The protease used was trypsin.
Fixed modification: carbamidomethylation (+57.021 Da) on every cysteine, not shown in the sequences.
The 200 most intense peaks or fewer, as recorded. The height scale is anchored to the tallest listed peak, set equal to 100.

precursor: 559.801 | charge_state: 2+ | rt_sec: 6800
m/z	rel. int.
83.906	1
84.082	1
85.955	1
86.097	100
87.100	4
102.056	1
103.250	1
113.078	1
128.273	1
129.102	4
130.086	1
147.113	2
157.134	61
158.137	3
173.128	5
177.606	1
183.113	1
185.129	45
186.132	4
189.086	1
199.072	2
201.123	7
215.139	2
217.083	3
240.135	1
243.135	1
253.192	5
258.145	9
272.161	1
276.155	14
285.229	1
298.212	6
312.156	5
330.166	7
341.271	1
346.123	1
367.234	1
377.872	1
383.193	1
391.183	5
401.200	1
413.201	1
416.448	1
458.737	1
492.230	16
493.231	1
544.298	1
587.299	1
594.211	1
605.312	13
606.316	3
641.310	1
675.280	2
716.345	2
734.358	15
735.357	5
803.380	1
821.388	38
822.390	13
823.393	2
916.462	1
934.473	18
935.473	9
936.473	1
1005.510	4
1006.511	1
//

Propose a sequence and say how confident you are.
LALSEITDEK
Certainty: 99%

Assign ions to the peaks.
86.10 L/I immonium, 157.13 a2, 185.13 b2, 821.39 y7, 934.47 y8, 492.23 y4, 734.36 y6, 276.16 y2, 822.39 y7 M+1, 605.31 y5, 935.47 y8 M+1, 258.15 y2-H2O, 330.17 int LSE, 201.12 int LS, 298.21 b3, 391.18 y3, 173.13 int LS-CO, 735.36 y6 M+1, 312.16 int LSE-H2O, 87.10 L/I immonium M+1, 129.10 y1-H2O, 186.13 b2 M+1, 1005.51 y9, 217.08 int SE, 158.14 a2 M+1, 606.32 y5 M+1, 199.07 int SE-H2O, 147.11 y1, 215.14 int IT, 823.39 y7 M+2, 716.35 y6-H2O, 346.12 int TDE, 916.46 y8-H2O, 401.20 int ALSE, 1006.51 y9 M+1, 189.09 int SE-CO, 936.47 y8 M+2, 84.08 K-NH3 immonium, 272.16 int ALS, 458.74 y8-H2O²⁺, 102.06 E immonium, 803.38 y7-H2O, 130.09 y1-NH3, 243.14 int EI, 493.23 y4 M+1, 587.30 y5-H2O, 367.23 b4-H2O, 183.11 int LS-H2O

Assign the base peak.
m/z 86.097 is due to L/I immonium, that is, the immonium ion of leucine or isoleucine.

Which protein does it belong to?
Small ribosomal subunit protein bS1 (HK440_05870, A0AAE7DUU6, Helicobacter pylori), residues 63 to 72; it is shared, with other genes numbering 21.

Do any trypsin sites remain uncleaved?
No.